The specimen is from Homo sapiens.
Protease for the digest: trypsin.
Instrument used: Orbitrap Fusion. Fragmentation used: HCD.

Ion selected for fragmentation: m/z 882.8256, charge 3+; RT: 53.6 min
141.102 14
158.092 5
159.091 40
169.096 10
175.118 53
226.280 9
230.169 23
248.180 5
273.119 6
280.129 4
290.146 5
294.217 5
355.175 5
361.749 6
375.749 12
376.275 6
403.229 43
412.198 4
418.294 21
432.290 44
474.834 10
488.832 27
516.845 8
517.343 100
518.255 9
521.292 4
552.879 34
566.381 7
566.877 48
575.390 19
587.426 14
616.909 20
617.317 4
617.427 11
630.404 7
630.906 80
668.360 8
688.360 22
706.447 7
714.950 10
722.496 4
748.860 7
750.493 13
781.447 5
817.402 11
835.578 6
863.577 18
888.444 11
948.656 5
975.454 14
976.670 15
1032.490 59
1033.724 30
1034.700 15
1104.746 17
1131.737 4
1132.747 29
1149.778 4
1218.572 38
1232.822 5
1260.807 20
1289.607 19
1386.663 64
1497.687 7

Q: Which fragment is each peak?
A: 175.118 y1 +R; 290.146 y2 +D; 403.229 y3 +I; 518.255 y4 +D; 688.360 y6 +AV; 817.402 y7 +E; 888.444 y8 +A; 1032.490 y10 +GS; 1218.572 y11 +W; 1289.607 y12 +A; 1386.663 y13 +P; 587.426 b1 +(+229.16)-K(+229.16); 294.217 b1(2+); 750.493 b2 +Y; 375.749 b2(2+); 863.577 b3 +L; 432.290 b3(2+); 488.832 b4(2+) +L; 517.343 b5(2+) +G; 1132.747 b6 +V; 566.877 b6(2+); 1260.807 b7 +Q; 630.906 b7(2+); 714.950 b9(2+) +PA; 158.092 y1-NH3; 273.119 y2-NH3; 1497.687 y14-NH3; 748.860 y14-H2O(2+); 722.496 a2; 835.578 a3; 1104.746 a6; 141.102 internal-PA-CO; 169.096 internal-PA; 355.175 internal-PAW; 412.198 internal-PAWG; 159.091 Imm-W; 230.169 tag ion

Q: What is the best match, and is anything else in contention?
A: (+229.16)-K(+229.16)YLLGVQPAWGSAEAVDIDR - 0.99

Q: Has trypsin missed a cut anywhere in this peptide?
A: It contains 1, located after K1.

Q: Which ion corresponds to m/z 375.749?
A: m/z 375.749 is b2(2+): the first 2 residues (KY), charge 2+.

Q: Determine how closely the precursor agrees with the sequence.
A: Error in ppm: -1.3 (calculated m/z 882.8267).